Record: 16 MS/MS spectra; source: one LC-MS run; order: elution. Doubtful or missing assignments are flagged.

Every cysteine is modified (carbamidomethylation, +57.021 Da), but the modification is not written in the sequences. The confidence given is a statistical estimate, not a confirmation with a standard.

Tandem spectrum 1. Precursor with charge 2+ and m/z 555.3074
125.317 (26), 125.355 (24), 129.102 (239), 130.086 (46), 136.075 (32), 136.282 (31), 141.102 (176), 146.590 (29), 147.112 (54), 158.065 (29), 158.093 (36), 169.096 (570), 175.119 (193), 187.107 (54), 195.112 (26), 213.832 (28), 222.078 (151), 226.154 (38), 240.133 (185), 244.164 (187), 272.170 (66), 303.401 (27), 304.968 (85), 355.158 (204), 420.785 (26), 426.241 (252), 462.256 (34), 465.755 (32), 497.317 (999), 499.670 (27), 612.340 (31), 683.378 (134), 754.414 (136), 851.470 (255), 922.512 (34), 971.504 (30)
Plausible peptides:
1) VSAPAADPKPR at M+1 [secure]
Molecular formula: C48H81N15O15 | Source protein: cAMP-dependent protein kinase catalytic subunit PRKX (Prkx, Q922R0) | Order not shown by the fragments: V1-S2, P8-K9
Marked peaks:
* 158.093 = y1-NH3
* 169.096 = b2-H2O
* 175.119 = y1
* 187.107 = b2
* 226.154 = internal PK
* 240.133 = b3-H2O
* 272.170 = y2
* 355.158 = internal PAAD
* 426.241 = b5
* 497.317 = y4
* 612.340 = y5
* 683.378 = y6
* 754.414 = y7
* 851.470 = y8
* 922.512 = y9

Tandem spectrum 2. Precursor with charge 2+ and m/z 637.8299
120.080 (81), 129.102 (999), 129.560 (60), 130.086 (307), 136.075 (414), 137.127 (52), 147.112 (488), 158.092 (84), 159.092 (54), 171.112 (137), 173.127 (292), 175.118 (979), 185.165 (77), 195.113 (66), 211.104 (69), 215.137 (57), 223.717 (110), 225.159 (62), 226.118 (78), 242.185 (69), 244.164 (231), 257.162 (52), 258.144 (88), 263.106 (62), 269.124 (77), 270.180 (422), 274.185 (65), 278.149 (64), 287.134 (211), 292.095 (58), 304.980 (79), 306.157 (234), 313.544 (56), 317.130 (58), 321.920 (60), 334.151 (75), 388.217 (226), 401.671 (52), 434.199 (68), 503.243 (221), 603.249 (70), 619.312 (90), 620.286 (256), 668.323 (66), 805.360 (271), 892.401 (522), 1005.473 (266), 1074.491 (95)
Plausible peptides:
1) LGVLSSSQN(+0.98)GSPK [secure]
Molecular formula: C53H91N15O21 | Source protein: Polyhomeotic-like protein 3 (Phc3, Q8CHP6) | Order not shown by the fragments: L1-G2, S6-Q8, G10-S11
Marked peaks:
* 129.102 = y1-H2O
* 130.086 = y1-NH3
* 147.112 = y1
* 171.112 = b2
* 242.185 = a3
* 244.164 = y2
* 270.180 = b3
* 388.217 = y4
* 503.243 = y5
* 805.360 = y8
* 892.401 = y9
* 1005.473 = y10

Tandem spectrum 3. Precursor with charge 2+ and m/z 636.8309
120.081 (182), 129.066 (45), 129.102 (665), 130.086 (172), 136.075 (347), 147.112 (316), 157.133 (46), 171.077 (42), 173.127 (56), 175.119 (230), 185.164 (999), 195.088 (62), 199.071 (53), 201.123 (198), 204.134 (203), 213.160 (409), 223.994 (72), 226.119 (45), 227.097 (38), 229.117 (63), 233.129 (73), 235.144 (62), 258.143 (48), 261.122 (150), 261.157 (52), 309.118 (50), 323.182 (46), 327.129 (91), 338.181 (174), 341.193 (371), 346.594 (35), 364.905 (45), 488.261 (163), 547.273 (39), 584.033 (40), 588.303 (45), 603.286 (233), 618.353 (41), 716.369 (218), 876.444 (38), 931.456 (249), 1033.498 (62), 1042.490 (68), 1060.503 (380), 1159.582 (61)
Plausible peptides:
1) IVESQIN(+0.98)FHGK [secure]
Molecular formula: C57H89N15O18 | Source protein: Deleted in azoospermia-like (Dazl, Q64368) | Order not shown by the fragments: S4-Q5
Marked peaks:
* 120.081 = imm. F
* 129.102 = y1-H2O
* 130.086 = y1-NH3
* 147.112 = y1
* 185.164 = a2
* 195.088 = internal HG
* 201.123 = internal VE-CO
* 204.134 = y2
* 213.160 = b2
* 229.117 = internal VE
* 323.182 = y3-H2O
* 341.193 = y3
* 488.261 = y4
* 603.286 = y5
* 716.369 = y6
* 931.456 = y8
* 1042.490 = y9-H2O
* 1060.503 = y9
* 1159.582 = y10

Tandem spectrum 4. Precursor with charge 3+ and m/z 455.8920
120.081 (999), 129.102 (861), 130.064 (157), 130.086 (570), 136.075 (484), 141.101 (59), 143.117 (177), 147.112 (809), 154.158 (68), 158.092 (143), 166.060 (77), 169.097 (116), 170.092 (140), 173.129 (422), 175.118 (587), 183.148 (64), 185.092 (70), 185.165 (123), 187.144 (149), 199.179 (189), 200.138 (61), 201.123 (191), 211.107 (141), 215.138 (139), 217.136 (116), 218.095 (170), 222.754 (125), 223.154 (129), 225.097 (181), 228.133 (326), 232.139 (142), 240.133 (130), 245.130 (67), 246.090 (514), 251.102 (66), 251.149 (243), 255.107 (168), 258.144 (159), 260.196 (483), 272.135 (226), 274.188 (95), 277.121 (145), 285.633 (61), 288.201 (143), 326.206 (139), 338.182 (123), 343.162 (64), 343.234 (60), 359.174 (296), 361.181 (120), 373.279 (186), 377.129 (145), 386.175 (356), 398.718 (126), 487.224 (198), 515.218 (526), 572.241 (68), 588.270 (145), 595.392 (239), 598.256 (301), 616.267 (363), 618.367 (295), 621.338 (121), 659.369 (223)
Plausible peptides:
1) DRNETMNMILK at M+1 [secure]
Molecular formula: C55H97N17O19S2 | Source protein: Ribosomal protein S6 kinase alpha-6 (Rps6ka6, Q7TPS0) | Order not shown by the fragments: D1-R2, N7-M8
Marked peaks:
* 129.102 = y1-H2O
* 130.086 = y1-NH3
* 147.112 = y1
* 187.144 = y3 2+
* 255.107 = b2-NH3
* 260.196 = y2
* 272.135 = b2
* 359.174 = internal NMI
* 373.279 = y3
* 377.129 = internal MNM
* 386.175 = b3
* 487.224 = a4
* 515.218 = b4
* 588.270 = a5
* 598.256 = b5-H2O
* 616.267 = b5
* 618.367 = y5

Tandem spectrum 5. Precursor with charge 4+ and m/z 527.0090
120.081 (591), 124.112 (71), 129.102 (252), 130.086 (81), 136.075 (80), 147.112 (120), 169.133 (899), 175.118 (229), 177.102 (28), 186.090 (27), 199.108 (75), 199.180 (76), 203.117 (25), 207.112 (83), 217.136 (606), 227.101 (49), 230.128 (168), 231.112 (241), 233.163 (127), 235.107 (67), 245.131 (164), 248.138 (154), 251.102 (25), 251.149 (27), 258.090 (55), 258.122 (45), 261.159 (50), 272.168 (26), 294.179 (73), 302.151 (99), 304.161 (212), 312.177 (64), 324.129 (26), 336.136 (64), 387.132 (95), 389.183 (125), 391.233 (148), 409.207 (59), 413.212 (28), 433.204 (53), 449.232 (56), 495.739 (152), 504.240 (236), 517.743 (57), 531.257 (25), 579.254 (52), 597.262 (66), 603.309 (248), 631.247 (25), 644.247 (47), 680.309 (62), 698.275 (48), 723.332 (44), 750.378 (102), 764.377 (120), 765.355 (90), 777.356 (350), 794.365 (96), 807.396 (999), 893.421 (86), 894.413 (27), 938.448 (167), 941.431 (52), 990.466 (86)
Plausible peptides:
1) EGHSSVVSFLAPESDLHHR at M+1 [secure]
Molecular formula: C91H138N28O30 | Source protein: Cyclin-dependent kinase 4 inhibitor D (Cdkn2d, Q60773) | Order not shown by the fragments: E1-H3, S4-V6, V7-L10, S14-L16
Marked peaks:
* 120.081 = imm. F
* 175.118 = y1
* 312.177 = y2
* 324.129 = b3
* 449.232 = y3
* 495.739 = y8 2+
* 531.257 = y9 2+
* 579.254 = b6-H2O
* 597.262 = b6
* 764.377 = y6
* 765.355 = b8-H2O
* 893.421 = y7
* 990.466 = y8

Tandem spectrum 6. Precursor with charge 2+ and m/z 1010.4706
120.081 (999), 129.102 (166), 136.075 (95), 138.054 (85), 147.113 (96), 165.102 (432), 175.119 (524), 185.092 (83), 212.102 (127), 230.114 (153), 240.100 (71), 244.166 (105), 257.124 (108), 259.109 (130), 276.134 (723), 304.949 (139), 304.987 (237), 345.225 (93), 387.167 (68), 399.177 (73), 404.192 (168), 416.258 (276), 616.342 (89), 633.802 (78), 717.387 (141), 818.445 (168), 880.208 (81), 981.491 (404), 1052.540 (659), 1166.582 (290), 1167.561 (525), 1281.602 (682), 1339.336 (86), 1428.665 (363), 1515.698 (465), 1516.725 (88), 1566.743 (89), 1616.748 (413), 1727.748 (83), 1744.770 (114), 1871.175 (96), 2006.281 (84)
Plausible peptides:
1) FQQTSFNN(+0.98)AYTTAEAGIR [favoured]
2) FQQTSFN(+0.98)NAYTTAEAGIR [outside chance]
Source protein: Serine-protein kinase ATM (Atm, Q62388)
Marked peaks (top candidate):
* 120.081 = imm. F
* 136.075 = imm. Y
* 175.119 = y1
* 212.102 = internal QT-H2O
* 230.114 = internal QT
* 257.124 = internal QQ
* 259.109 = b2-NH3
* 276.134 = b2
* 345.225 = y3
* 387.167 = b3-NH3
* 404.192 = b3
* 416.258 = y4
* 616.342 = y6
* 717.387 = y7
* 818.445 = y8
* 981.491 = y9
* 1052.540 = y10
* 1167.561 = y11
* 1281.602 = y12
* 1428.665 = y13
* 1515.698 = y14
* 1616.748 = y15

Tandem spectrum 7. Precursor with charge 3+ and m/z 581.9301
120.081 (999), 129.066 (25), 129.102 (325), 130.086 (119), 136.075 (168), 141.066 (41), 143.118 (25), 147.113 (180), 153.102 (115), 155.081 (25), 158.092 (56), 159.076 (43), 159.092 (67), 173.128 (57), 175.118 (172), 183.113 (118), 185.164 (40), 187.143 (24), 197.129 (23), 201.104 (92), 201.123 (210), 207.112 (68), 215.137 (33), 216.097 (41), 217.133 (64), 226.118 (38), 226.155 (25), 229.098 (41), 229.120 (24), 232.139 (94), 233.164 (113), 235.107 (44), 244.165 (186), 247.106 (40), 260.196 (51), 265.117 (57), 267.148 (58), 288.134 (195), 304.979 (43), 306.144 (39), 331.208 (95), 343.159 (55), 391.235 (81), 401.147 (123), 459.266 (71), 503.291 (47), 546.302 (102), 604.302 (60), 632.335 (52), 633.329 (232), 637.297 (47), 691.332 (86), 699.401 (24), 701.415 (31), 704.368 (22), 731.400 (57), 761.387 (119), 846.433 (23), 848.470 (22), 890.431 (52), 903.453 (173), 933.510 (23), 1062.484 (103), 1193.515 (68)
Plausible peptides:
1) GTFFPMGDEGASSQVGR at M+1 [secure]
Molecular formula: C74H111N21O26S | Source protein: Protein deacetylase HDAC6 (Hdac6, Q9Z2V5) | Order not shown by the fragments: G1-T2, F4-P5, G7-D8
Marked peaks:
* 120.081 = imm. F
* 129.066 = internal GA
* 141.066 = b2-H2O
* 158.092 = y1-NH3
* 159.076 = b2
* 175.118 = y1
* 201.104 = internal PM-CO
* 216.097 = internal SQ
* 229.098 = internal PM
* 232.139 = y2
* 288.134 = b3-H2O
* 306.144 = b3
* 331.208 = y3
* 401.147 = internal PMGD
* 459.266 = y4
* 546.302 = y5
* 633.329 = y6
* 704.368 = y7
* 761.387 = y8
* 890.431 = y9
* 1062.484 = y11
* 1193.515 = y12

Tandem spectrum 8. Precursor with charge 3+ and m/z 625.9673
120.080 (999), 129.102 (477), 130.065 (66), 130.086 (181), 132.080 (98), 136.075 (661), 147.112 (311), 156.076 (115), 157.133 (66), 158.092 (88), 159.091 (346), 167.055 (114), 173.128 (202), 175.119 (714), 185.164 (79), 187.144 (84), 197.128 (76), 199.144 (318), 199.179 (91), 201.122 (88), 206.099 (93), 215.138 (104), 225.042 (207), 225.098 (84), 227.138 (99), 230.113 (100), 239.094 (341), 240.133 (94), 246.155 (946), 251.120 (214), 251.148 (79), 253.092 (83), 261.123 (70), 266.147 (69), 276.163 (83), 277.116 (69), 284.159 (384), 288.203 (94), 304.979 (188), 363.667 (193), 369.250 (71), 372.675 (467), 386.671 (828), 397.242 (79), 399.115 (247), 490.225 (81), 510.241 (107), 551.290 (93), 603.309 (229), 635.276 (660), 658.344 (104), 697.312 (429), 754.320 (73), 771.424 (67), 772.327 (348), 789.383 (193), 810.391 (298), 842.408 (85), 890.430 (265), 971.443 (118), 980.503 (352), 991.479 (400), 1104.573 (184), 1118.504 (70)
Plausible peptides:
1) RDTFN(+0.98)HLTTWLEDAR [probable]
Molecular formula: C82H122N24O27 | Source protein: Ras-related protein Rab-2A (Rab2a, P53994) | Order not shown by the fragments: R1-N5, E12-D13
Marked peaks:
* 120.080 = imm. F
* 158.092 = y1-NH3
* 159.091 = imm. W
* 175.119 = y1
* 187.144 = internal LT-CO
* 197.128 = internal LT-H2O
* 215.138 = internal LT
* 225.098 = internal N(+0.98)H-CO
* 246.155 = y2
* 251.148 = internal HL
* 253.092 = internal N(+0.98)H
* 386.671 = b6 2+
* 490.225 = y4
* 603.309 = y5
* 635.276 = b5
* 754.320 = b6-H2O
* 772.327 = b6
* 789.383 = y6
* 890.430 = y7
* 991.479 = y8
* 1104.573 = y9

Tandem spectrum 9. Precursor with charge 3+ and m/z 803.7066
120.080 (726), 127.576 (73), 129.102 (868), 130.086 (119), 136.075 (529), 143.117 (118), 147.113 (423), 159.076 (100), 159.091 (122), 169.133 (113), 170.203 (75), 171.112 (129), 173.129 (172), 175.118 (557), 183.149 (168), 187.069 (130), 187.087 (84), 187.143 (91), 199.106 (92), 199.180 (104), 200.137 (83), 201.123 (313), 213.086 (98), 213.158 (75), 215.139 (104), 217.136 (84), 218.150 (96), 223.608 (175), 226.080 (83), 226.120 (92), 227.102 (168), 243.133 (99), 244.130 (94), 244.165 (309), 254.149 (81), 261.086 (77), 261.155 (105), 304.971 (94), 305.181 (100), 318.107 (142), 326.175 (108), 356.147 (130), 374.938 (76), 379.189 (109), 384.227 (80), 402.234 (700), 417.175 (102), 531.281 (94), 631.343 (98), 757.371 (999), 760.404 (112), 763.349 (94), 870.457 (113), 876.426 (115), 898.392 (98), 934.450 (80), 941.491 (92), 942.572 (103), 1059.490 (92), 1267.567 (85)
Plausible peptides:
1) MKN(+0.98)GMTVLMMGSADALPEEPSAK [probable]
Molecular formula: C100H169N25O35S4 | Source protein: Ubiquitin carboxyl-terminal hydrolase 14 (Usp14, Q9JMA1) | Order not shown by the fragments: M1-V7, M9-D14, P17-E18
Marked peaks:
* 129.102 = y1-H2O
* 130.086 = y1-NH3
* 147.113 = y1
* 200.137 = y2-H2O
* 201.123 = y2-NH3
* 218.150 = y2
* 305.181 = y3
* 356.147 = internal PEE
* 379.189 = y7 2+
* 384.227 = y4-H2O
* 402.234 = y4
* 531.281 = y5
* 757.371 = y7
* 763.349 = b7
* 870.457 = y8
* 876.426 = b8
* 941.491 = y9

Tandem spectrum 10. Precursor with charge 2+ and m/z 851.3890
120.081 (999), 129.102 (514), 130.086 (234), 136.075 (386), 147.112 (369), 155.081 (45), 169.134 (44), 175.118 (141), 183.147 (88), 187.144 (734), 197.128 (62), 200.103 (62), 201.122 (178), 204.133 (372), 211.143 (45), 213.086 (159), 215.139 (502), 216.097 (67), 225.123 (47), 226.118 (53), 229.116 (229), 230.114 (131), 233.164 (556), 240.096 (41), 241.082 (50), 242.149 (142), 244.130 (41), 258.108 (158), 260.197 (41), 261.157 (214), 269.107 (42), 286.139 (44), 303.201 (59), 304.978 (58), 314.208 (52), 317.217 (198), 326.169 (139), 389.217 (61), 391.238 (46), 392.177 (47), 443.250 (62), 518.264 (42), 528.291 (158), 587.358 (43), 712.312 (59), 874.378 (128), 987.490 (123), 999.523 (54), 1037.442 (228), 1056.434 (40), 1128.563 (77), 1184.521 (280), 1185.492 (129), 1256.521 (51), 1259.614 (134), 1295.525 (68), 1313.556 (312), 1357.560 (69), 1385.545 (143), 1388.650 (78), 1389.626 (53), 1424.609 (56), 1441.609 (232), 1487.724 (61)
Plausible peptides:
1) FLQEFYYENELGK and a sodium ion in place of a proton (+21.982 Da), position not fixed by the fragments [probable]
Source protein: DNA replication licensing factor MCM7 (Mcm7, Q61881)
Marked peaks:
* 120.081 = imm. F
* 129.102 = y1-H2O
* 130.086 = y1-NH3
* 136.075 = imm. Y
* 147.112 = y1
* 204.133 = y2
* 230.114 = internal QE-CO
* 233.164 = a2
* 240.096 = internal QE-H2O
* 242.149 = internal LQ
* 258.108 = internal QE
* 261.157 = b2
* 317.217 = y3
* 389.217 = b3
* 518.264 = b4
* 712.312 = y11-H2O 2+
* 874.378 = y7
* 1037.442 = y8
* 1184.521 = y9
* 1256.521 = b9
* 1295.525 = y10-H2O
* 1313.556 = y10
* 1357.560 = a10
* 1385.545 = b10
* 1424.609 = y11-NH3
* 1441.609 = y11

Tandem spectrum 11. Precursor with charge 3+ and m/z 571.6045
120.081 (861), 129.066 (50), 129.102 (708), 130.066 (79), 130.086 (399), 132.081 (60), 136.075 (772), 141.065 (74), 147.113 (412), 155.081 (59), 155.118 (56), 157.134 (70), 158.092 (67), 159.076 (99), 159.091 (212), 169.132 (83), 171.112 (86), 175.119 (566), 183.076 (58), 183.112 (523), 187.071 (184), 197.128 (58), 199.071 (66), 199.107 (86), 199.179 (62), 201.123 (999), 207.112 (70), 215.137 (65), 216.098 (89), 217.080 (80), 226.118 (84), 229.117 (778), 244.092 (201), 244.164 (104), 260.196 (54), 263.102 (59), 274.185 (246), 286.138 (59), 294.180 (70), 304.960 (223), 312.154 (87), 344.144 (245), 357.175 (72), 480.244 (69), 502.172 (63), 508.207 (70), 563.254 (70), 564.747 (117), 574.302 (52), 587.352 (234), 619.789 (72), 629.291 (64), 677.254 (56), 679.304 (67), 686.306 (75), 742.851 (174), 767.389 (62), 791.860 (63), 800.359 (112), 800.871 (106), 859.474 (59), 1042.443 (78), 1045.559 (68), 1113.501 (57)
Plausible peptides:
1) LDLDLTSDSQPPVFK, carrying a calcium ion in place of two protons (+37.947 Da) at an undetermined site [probable]
Source protein: Transcription intermediary factor 1-beta (Trim28, Q62318)
Marked peaks:
* 120.081 = imm. F
* 129.102 = y1-H2O
* 130.086 = y1-NH3
* 147.113 = y1
* 197.128 = y3 2+
* 201.123 = a2
* 215.137 = internal LT
* 216.098 = internal SQ
* 226.118 = internal QP
* 229.117 = b2
* 294.180 = y2
* 344.144 = internal DLD
* 587.352 = y5
* 619.789 = y11-H2O 2+
* 686.306 = y12 2+
* 742.851 = y13 2+
* 800.359 = y14 2+
* 1042.443 = y9

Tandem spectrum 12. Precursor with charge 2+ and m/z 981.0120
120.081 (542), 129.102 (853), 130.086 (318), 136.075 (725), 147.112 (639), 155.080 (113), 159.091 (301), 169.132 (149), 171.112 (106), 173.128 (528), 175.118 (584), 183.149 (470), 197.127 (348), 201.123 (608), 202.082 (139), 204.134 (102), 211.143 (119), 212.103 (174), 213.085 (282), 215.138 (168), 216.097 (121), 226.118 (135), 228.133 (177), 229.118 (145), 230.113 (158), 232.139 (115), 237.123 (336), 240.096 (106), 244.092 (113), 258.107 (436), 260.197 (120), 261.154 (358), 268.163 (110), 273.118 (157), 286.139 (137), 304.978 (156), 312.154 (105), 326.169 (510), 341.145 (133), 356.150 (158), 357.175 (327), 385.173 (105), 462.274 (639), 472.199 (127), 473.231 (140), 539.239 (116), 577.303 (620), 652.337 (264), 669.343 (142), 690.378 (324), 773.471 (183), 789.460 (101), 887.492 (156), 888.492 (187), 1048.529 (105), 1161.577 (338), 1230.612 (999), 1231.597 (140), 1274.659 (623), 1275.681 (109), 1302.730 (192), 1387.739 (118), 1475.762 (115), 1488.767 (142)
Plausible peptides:
1) SLSNATIINEEVLN(+0.98)AMLK [secure]
Molecular formula: C84H145N21O30S | Order not shown by the fragments: S1-L2, S3-A5, N9-E11, A15-M16
Marked peaks:
* 129.102 = y1-H2O
* 130.086 = y1-NH3
* 147.112 = y1
* 173.128 = a2
* 201.123 = b2
* 260.197 = y2
* 273.118 = internal SNA
* 357.175 = internal INE
* 385.173 = b4-NH3
* 462.274 = y4
* 472.199 = internal NEEV
* 473.231 = b5
* 577.303 = y5
* 690.378 = y6
* 789.460 = y7
* 1161.577 = y10
* 1274.659 = y11
* 1387.739 = y12

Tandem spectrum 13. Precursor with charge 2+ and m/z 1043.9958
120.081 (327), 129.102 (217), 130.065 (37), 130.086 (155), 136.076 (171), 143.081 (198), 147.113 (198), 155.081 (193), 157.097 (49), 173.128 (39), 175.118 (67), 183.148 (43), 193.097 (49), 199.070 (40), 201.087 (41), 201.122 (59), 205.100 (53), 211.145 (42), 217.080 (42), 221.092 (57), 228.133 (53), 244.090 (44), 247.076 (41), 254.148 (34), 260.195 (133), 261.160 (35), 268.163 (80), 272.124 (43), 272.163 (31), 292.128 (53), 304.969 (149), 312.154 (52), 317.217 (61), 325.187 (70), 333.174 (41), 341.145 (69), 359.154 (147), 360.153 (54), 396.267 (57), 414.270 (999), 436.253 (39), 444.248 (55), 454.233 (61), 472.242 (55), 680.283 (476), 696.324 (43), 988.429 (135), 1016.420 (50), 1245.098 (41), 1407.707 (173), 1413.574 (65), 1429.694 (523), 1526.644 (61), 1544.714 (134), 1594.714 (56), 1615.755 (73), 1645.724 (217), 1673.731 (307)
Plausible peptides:
1) AAESLADPTEYENLFPGLK and a sodium ion in place of a proton (+21.982 Da), position not fixed by the fragments [probable]
Source protein: Coatomer subunit beta' (Copb2, O55029)
Marked peaks:
* 120.081 = imm. F
* 129.102 = y1-H2O
* 130.086 = y1-NH3
* 136.076 = imm. Y
* 143.081 = b2
* 147.113 = y1
* 155.081 = internal PG
* 173.128 = internal SL-CO
* 199.070 = internal ES-H2O
* 201.087 = internal AE
* 201.122 = internal SL
* 217.080 = internal ES
* 228.133 = internal NL
* 244.090 = internal EN
* 260.195 = y2
* 261.160 = internal LF
* 268.163 = internal PGL
* 272.124 = b3
* 317.217 = y3
* 341.145 = b4-H2O
* 359.154 = b4
* 414.270 = y4
* 454.233 = b5-H2O
* 472.242 = b5
* 680.283 = b7
* 1407.707 = y12
* 1413.574 = b13
* 1526.644 = b14
* 1544.714 = y13
* 1615.755 = y14
* 1645.724 = a15
* 1673.731 = b15

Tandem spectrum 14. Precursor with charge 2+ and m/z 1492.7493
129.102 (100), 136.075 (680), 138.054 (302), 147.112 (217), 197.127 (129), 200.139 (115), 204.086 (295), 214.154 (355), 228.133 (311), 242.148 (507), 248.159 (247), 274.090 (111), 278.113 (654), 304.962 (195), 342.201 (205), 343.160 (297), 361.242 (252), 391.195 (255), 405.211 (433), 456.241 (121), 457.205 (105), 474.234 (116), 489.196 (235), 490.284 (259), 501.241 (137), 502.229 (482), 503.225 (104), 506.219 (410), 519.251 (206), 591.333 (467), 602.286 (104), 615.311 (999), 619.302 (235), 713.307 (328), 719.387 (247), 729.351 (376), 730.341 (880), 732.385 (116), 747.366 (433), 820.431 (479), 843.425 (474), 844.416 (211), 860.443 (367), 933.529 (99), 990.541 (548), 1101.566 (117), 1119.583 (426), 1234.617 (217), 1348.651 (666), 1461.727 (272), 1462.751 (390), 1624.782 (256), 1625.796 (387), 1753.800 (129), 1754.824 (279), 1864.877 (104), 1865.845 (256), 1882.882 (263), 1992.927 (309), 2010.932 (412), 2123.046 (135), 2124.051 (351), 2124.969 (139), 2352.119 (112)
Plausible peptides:
1) QLYNLDIIQQ(+0.98)EYINDEGLTQTELTK at M+1 [favoured]
2) QLYNLDIIQQEYIN(+0.98)DEGLTQTELTK at M+1 [outside chance]
3) QLYNLDIIQQEYINDEGLTQTELTK at M+2 [outside chance]
Source protein: WD repeat-containing protein 75 (Wdr75, Q3U821)
Marked peaks (top candidate):
* 129.102 = y1-H2O
* 136.075 = imm. Y
* 147.112 = y1
* 200.139 = internal NL-CO
* 214.154 = a2
* 228.133 = internal NL
* 242.148 = b2
* 248.159 = y2
* 278.113 = internal YN
* 342.201 = internal LDI
* 343.160 = internal NLD
* 361.242 = y3
* 391.195 = internal LYN
* 405.211 = b3
* 456.241 = internal NLDI
* 490.284 = y4
* 501.241 = b4-H2O
* 502.229 = b4-NH3
* 506.219 = internal YNLD
* 519.251 = b4
* 591.333 = y5
* 615.311 = b5-NH3
* 719.387 = y6
* 729.351 = b6-H2O
* 730.341 = b6-NH3
* 747.366 = b6
* 820.431 = y7
* 843.425 = b7-NH3
* 860.443 = b7
* 933.529 = y8
* 990.541 = y9
* 1101.566 = y10-H2O
* 1119.583 = y10
* 1234.617 = y11
* 1348.651 = y12
* 1461.727 = y13
* 1624.782 = y14
* 1625.796 = y14 M+1
* 1864.877 = b15
* 1865.845 = y16-NH3
* 1882.882 = y16
* 1992.927 = y17-H2O
* 2010.932 = y17
* 2124.051 = y18
* 2352.119 = y20

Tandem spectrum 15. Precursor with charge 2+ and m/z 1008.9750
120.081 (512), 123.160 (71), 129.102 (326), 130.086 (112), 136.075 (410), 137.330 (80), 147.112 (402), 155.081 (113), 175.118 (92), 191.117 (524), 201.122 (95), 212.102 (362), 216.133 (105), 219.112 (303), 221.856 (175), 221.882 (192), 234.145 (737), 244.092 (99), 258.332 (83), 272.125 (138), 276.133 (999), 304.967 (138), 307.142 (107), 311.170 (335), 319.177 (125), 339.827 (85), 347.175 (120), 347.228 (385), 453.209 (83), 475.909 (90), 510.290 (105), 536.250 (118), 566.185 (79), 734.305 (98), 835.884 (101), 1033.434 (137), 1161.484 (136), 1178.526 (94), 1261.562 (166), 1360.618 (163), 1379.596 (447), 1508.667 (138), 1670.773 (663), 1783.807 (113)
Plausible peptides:
1) AFGAPNVVEDEIDQYLSK with a sodium ion in place of a proton (+21.982 Da); the site is not settled [probable]
Source protein: Nuclear protein localization protein 4 homolog (Nploc4, P60670)
Marked peaks:
* 120.081 = imm. F
* 129.102 = y1-H2O
* 130.086 = y1-NH3
* 136.075 = imm. Y
* 147.112 = y1
* 191.117 = a2
* 201.122 = internal LS
* 212.102 = internal PN
* 216.133 = y2-H2O
* 219.112 = b2
* 234.145 = y2
* 244.092 = internal DQ
* 276.133 = b3
* 311.170 = internal PNV
* 347.228 = y3
* 510.290 = y4
* 1261.562 = y10
* 1360.618 = y11
* 1379.596 = b13
* 1670.773 = y14
* 1783.807 = b16

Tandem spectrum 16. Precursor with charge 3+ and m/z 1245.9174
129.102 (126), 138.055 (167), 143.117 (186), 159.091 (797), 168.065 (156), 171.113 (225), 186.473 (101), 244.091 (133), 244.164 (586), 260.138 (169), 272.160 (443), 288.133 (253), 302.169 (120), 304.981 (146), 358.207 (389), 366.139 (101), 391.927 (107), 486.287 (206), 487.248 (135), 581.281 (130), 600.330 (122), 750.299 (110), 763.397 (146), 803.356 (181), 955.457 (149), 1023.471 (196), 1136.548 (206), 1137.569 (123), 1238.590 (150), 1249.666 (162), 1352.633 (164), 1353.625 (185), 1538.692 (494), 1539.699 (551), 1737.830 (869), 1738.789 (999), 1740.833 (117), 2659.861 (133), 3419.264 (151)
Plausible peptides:
1) TGQAP(+15.99)GFSYTDANKNKGVIWSEETLMEYLENPK at M+2 [outside chance]
2) TGQAPGFSYTDANKN(+0.98)KGVIWSEETLM(+15.99)EYLENPK at M+1 [outside chance]
3) TGQAPGFSYTDAN(+0.98)KNKGVIWSEETLM(+15.99)EYLENPK at M+1 [outside chance]
Marked peaks (top candidate):
* 129.102 = y1-H2O
* 159.091 = imm. W
* 244.164 = y2
* 358.207 = y3
* 487.248 = y4
* 600.330 = y5
* 763.397 = y6
* 1023.471 = y8
* 1136.548 = y9

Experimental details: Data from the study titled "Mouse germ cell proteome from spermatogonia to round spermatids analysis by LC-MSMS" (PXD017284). Source species: Mus musculus. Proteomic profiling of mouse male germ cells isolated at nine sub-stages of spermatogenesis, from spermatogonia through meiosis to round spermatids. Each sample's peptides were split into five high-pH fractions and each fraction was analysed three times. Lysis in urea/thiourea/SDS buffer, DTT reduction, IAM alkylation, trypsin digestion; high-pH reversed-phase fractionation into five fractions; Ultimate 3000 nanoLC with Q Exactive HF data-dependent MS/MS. Experimental condition: material: male germ cells; fraction: fraction 2. Proteins were digested with trypsin. Spectra from Q Exactive HF, fragmentation method HCD.